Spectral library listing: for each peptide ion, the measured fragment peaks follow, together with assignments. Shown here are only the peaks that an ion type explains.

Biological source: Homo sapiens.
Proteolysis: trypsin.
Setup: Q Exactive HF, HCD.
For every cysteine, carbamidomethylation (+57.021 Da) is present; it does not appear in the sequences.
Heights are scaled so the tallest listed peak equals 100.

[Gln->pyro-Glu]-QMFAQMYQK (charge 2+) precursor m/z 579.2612
120.081  100% "immonium F"
129.102  18% "y1-H2O"
130.086  8% "y1-NH3"
136.076  11% "immonium Y"
147.113  12% "y1"
258.144  7% "y2-NH3"
390.142  11% "b3"
438.233  8% "y3"
569.273  8% "y4"
680.310  7% "y5-NH3"
697.333  9% "y5"
768.369  10% "y6"
Chance of being right: 0.99